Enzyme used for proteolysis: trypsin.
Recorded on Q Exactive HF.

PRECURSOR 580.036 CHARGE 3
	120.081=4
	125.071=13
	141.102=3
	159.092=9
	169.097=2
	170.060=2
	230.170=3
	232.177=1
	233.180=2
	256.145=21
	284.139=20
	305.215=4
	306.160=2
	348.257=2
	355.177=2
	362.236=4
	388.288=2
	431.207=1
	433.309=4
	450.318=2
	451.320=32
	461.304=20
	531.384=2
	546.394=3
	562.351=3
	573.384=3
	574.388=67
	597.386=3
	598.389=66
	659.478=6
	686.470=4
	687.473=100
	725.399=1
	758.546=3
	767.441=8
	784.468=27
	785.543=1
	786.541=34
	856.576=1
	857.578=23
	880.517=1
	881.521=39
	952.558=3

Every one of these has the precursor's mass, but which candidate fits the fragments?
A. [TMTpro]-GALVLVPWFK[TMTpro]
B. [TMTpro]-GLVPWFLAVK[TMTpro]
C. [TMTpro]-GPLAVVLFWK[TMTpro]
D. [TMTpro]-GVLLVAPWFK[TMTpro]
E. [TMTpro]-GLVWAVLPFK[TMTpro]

D, i.e. [TMTpro]-GVLLVAPWFK[TMTpro]. Matched b and y ions per candidate: 6 for A, 3 for B, 3 for C, 11 for D and 4 for E.

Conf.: near certain, 99%
Assignments: 451.32 y_1 +K[TMTpro] | 598.39 y_2 +F | 784.47 y_3 +W | 881.52 y_4 +P | 952.56 y_5 +A | 362.24 b_1 +[TMTpro]-G | 461.30 b_2 +V | 574.39 b_3 +L | 687.47 b_4 +L | 786.54 b_5 +V | 857.58 b_6 +A | 767.44 y_3-17 | 433.31 a_2 | 546.39 a_3 | 659.48 a_4 | 758.55 a_5 | 141.10 internal-AP-28 | 169.10 internal-AP | 256.15 internal-PW-28 | 284.14 internal-PW | 355.18 internal-APW | 431.21 internal-PWF | 120.08 imm. F | 159.09 imm. W | 305.22 whole tag